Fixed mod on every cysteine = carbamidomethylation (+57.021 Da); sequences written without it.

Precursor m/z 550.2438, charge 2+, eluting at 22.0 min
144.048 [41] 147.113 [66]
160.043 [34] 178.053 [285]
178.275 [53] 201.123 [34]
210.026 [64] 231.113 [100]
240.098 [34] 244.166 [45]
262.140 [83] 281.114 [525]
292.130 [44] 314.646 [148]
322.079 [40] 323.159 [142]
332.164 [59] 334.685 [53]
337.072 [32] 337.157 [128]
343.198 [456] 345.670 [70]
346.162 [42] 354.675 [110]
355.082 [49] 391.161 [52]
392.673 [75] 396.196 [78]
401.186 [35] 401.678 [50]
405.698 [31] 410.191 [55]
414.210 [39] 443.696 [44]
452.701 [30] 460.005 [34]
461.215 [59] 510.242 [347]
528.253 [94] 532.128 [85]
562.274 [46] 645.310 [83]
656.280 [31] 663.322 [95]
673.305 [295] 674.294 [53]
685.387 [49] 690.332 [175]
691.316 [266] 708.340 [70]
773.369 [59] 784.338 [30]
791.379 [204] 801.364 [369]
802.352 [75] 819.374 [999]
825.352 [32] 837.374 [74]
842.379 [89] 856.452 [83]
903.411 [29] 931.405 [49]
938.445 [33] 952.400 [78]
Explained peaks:
y2	281.11
y6	842.38
b3	414.21
b4	528.25
b5	691.32
b5²⁺	346.16
b6	819.37
b6²⁺	410.19
y3-H2O	391.16
y6-NH3	825.35
b2-H2O	240.10
b3-H2O	396.20
b4-H2O	510.24
b5-H2O	673.31
b5-NH3	674.29
b5-H2O²⁺	337.16
b6-H2O	801.36
b6-NH3	802.35
b6-H2O²⁺	401.19
b6-NH3²⁺	401.68
a5	663.32
a6	791.38
internal YQ	292.13
internal QRNY	562.27
Rank 1: EQRNYQFD
Match confidence: very high
Mods: none; Chemical formula: C47H66N14O17; Theoretical neutral mass: 1098.4730 Da; Share of listed intensity explained: 56%; Bonds covered: 5 of 7; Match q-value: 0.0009; Measured neutral mass: 1098.473 Da

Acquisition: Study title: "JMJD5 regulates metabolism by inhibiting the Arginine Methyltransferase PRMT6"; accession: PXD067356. Organisms in this study: Homo sapiens and Mus musculus. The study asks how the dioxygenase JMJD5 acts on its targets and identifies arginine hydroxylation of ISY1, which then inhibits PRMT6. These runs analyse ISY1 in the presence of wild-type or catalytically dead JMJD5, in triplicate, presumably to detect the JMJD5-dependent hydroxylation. Recorded for this sample: genotype: JMJD5 catalytically dead mutant. enzyme=trypsin. Instrument and fragmentation method: Orbitrap Fusion Lumos, HCD.